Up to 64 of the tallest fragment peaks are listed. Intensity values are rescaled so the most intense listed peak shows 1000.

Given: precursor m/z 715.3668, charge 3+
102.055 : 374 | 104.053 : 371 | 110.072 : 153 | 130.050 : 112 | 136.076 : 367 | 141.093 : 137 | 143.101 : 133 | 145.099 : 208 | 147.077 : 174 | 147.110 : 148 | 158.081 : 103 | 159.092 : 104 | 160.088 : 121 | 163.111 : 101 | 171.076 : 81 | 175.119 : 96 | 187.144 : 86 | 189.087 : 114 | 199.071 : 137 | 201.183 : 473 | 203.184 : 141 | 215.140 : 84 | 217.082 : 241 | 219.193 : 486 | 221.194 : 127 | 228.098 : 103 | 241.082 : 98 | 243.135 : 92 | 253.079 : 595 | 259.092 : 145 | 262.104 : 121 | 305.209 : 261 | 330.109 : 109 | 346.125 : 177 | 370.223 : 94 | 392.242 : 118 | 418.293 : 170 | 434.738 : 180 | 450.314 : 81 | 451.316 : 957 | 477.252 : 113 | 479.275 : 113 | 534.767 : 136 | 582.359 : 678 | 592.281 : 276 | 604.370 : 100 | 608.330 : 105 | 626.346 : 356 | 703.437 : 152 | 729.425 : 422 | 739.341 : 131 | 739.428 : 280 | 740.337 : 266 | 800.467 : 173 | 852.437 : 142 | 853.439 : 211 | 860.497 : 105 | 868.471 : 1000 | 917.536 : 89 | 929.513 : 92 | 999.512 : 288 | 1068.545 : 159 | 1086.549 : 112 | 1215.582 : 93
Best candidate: (itraq8)-SSFLEMSEEAFMK(itraq8)
Match confidence: confident, 99%
Alternatives: none
Modified residues: an iTRAQ 8-plex tag on the N-terminus and an iTRAQ 8-plex tag on K13
Bond coverage: 12 of 12
Protein: (3R)-3-hydroxyacyl-CoA dehydrogenase (C7M84_018549, A0A423SH37)
Precursor neutral mass: 2143.079 Da
Order taken from the database: none
Interpreted peaks:
- Imm-E, 102.055
- Imm-M, 104.053
- int. SEE, 346.125
- b1, 392.242
- y1, 451.316
- b2, 479.275
- y2, 582.359
- b3-H2O, 608.330
- b3, 626.346
- y3, 729.425
- b4, 739.428
- y4, 800.467
- b5, 868.471
- y5, 929.513
- b6, 999.512
- b7-H2O, 1068.545
- b7, 1086.549
- b8, 1215.582

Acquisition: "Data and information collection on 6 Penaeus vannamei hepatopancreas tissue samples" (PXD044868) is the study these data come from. The biological material was derived from Penaeus vannamei. The sample: material: hepatopancreas; treatment: white spot syndrome virus infection; time: 12 h post infection. Proteins were digested with trypsin. Acquired on Q Exactive HF.